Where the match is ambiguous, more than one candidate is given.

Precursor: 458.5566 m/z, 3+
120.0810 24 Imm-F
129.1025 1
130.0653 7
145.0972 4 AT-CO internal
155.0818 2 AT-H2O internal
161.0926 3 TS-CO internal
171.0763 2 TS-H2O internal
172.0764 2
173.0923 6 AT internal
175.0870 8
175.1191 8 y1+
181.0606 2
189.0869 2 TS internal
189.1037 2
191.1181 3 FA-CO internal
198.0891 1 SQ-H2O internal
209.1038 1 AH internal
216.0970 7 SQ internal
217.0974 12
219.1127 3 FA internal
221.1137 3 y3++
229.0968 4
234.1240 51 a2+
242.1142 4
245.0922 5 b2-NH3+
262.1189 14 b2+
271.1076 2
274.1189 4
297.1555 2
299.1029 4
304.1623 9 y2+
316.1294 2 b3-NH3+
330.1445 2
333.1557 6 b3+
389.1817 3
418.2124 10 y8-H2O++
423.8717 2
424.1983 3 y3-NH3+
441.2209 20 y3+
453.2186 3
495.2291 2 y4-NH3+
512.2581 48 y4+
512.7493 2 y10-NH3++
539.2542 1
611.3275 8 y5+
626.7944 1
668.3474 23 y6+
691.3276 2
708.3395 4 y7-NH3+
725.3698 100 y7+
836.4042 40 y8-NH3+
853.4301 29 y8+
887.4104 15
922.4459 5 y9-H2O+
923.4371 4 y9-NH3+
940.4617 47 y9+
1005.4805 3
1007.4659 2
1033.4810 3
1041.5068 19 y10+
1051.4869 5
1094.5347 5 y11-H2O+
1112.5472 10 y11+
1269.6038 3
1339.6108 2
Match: NFATSQGGVAHER
ID confidence: 99%
Modified residues: none
Formula: C57H88N20O20
Calculated monoisotopic mass: 1372.6484 Da
Explained intensity: 84%
Bond coverage: 11 of 12
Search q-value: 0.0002
From protein: NADH dehydrogenase [ubiquinone] 1 beta subcomplex subunit 9 (LOC113494176, A0A7E5VIU1)
Position in protein: 81-93
Neutral mass: 1372.648 Da

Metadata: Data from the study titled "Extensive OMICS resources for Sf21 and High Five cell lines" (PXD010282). Species listed for the study: Spodoptera frugiperda and Trichoplusia ni. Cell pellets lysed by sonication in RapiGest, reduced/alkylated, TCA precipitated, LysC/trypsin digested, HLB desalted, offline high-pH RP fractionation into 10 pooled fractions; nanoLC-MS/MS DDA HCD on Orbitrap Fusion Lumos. Protease for the digest: trypsin. Multiply charged fragments may be listed at their singly charged m/z, since the data were charge-deconvoluted.